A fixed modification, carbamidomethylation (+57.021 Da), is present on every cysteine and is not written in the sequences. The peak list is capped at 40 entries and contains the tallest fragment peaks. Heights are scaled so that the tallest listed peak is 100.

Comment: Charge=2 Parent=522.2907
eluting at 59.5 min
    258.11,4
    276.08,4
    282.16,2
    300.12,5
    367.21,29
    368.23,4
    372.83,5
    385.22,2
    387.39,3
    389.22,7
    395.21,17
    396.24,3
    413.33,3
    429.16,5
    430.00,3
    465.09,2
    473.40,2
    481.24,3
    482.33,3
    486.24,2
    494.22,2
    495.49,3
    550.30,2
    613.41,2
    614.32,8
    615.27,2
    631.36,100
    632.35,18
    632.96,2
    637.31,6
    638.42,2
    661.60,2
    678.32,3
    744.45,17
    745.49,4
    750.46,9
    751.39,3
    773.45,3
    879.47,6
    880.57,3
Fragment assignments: 276.08 y2 | 389.22 y3 | 631.36 y5 | 744.45 y6 | 372.83 y6(2+) | 300.12 b3 | 413.33 b4 | 258.11 y2-18 | 613.41 y5-18 | 614.32 y5-17 | 282.16 b3-18 | 395.21 b4-18 | 637.31 b6-18 | 750.46 b7-18 | 879.47 b8-18 | 385.22 a4 | 396.24 b4-18 13C | 615.27 y5-17 13C | 632.35 y5 13C | 745.49 y6 13C
Potential peptides: {"EGLINQLEK": "confident, 99%"}
PTMs: none; Chemical formula: C45H78N12O16; Calculated mass: 1042.5659 Da; Share of listed intensity explained: 73%; Backbone bonds with an ion: 4 of 8; Source protein: Chaperone protein DnaK (dnaK, Q49539); Position in protein: 512-520; Neutral mass: 1042.567 Da; Residues the ladder does not order: E1-L3, N5-Q6, E8-K9

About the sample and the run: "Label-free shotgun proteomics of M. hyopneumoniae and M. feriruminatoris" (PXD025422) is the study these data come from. Species in the dataset: Mesomycoplasma hyopneumoniae 232 and Mycoplasma feriruminatoris. Conditions of this sample: strain: 232; material: cells; medium: Hayflick medium without glucose with 0.5% sodium pyruvate; time: 48 h growth. The digest was prepared with trypsin. Spectra were recorded on LTQ Orbitrap Velos using CID fragmentation. The fragment scans are low resolution (about ±0.5 m/z).